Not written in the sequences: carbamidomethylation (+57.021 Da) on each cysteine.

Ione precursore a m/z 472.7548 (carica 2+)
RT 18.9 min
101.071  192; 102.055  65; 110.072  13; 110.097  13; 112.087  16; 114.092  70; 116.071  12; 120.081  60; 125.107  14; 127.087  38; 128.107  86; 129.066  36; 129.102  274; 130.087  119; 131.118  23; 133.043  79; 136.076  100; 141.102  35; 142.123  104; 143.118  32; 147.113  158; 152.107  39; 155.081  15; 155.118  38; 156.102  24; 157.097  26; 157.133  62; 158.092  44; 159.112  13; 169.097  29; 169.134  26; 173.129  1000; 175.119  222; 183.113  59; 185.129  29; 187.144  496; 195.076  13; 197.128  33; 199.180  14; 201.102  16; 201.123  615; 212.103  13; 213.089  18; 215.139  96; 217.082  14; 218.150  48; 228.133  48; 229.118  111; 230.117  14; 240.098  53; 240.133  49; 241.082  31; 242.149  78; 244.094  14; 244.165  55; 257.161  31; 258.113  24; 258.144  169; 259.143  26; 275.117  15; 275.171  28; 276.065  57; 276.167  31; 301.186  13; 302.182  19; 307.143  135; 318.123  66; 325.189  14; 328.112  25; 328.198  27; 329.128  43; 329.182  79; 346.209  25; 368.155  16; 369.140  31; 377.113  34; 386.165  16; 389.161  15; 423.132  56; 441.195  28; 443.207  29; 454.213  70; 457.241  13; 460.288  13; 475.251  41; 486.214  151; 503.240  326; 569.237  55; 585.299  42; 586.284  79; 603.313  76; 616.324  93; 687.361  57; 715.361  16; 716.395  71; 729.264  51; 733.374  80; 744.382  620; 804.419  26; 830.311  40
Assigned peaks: {"173.129": "a2", "744.382": "y7", "201.123": "b2", "503.240": "y4", "129.102": "internal-VG-CO", "175.119": "y1", "101.071": "internal-GA-CO", "258.144": "b3", "486.214": "y4-NH3", "616.324": "y5", "329.182": "b4", "133.043": "immonium C(cam)", "242.149": "internal-GAL", "318.123": "y2-NH3", "157.133": "internal-AL-CO", "183.113": "b2-H2O", "687.361": "y6", "240.133": "b3-H2O", "228.133": "internal-VGA", "158.092": "y1-NH3", "329.128": "internal-PAC", "129.066": "internal-GA", "141.102": "internal-PA-CO", "169.097": "internal-PA", "185.129": "internal-AL", "157.097": "internal-VG", "112.087": "immonium R-NH3", "389.161": "y3-NH3", "301.186": "a4"}
Best match: TVGALPACR
Match confidence: confident
Formula: C39H69N13O12S
Precursor error: +4.3 ppm
Explained intensity: 57%
Cleavages seen: 5 of 8
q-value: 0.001
From protein: Acetyl-coa carboxylase (ACC1, B7G7S4)

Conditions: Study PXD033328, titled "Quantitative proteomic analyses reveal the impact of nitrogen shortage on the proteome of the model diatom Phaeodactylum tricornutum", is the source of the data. Organism of origin: Phaeodactylum tricornutum. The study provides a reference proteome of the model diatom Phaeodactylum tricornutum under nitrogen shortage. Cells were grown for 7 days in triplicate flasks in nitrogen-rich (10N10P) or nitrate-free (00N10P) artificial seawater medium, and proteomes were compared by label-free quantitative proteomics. Experimental condition: strain: Pt1 CCMP2561; material: cells; time: 7 days. Cleavage enzyme: trypsin. Which instrument and fragmentation? Q Exactive HF and HCD.